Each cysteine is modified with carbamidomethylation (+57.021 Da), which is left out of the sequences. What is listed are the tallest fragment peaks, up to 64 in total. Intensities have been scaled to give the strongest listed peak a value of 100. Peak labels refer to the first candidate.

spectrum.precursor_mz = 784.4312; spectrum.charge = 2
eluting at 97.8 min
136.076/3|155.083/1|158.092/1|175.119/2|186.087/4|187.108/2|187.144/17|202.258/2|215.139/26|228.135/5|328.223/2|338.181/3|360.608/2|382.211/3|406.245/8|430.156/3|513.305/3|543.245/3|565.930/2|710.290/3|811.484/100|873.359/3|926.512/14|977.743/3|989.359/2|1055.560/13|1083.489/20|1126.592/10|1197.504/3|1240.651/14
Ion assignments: y(7) (811.484), b(2) (215.139), a(2) (187.144), y(8) (926.512), y(9) (1055.560), y(10) (1126.592), y(7)++ (406.245), int(IN) (228.135), int(NA) (186.087), int(NAED) (430.156), b(5) (513.305), y(1) (175.119), b(3) (328.223), y(1)-NH3 (158.092)
First choice: TLINAEDPPMIVVR
Match confidence: 99%
Chemical formula: C69H118N18O21S | Calculated monoisotopic mass: 1566.8440 Da | Precursor mass error: +2.5 ppm | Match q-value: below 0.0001 | From protein: Ras GTPase-activating-like protein IQGAP1 (Iqgap1, Q9JKF1) | Position in protein: 857-870

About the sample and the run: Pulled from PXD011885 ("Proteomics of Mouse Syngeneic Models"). organism=Mus musculus. Sample details: strain: CT26; tumor type: colorectal cancer; extract: membrane-enriched fraction. For digestion, trypsin was used. The instrument in this experiment was Q Exactive; ions were fragmented by HCD.